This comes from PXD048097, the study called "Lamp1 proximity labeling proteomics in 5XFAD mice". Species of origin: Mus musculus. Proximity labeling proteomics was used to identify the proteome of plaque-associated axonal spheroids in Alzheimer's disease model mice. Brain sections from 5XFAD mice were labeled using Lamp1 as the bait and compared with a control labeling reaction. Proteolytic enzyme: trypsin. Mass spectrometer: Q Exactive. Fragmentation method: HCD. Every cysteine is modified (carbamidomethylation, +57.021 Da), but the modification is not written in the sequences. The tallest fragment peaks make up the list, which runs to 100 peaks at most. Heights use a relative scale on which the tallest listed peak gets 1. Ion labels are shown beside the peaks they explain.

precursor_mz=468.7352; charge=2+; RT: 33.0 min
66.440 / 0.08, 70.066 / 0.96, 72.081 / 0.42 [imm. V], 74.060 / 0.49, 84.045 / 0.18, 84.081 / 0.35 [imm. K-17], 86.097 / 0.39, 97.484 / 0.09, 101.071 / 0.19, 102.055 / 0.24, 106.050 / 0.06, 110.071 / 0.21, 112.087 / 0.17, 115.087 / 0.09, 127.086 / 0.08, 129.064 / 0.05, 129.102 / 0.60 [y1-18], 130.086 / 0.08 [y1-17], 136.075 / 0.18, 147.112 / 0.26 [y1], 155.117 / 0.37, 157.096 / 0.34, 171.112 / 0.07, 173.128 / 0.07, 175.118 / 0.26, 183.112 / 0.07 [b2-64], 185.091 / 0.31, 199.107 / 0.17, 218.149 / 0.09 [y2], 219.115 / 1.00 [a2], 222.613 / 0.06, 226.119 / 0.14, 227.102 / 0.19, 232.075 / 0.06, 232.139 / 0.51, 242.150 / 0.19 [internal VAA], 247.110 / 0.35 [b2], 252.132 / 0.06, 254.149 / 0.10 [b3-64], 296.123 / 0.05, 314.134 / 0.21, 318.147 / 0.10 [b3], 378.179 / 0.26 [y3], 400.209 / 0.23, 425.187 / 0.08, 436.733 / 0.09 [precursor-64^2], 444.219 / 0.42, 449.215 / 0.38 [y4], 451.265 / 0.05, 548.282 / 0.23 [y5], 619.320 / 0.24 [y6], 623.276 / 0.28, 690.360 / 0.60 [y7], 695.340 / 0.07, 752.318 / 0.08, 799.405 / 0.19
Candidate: M(+15.99)VAAVACAK
Assignment confidence: very strong
Also possible: none in contention
PTMs: oxidation on M1; Elemental formula: C38H69N11O12S2; Calculated mass: 935.4569 Da; Precursor mass error: -1.1 ppm; Intensity explained: 41%; Cleavages seen: 7 of 8; Source protein: Methylcrotonoyl-CoA carboxylase beta chain, mitochondrial (Mccc2, Q3ULD5); Location: 425-433; Stretches of unproven order: M1-V2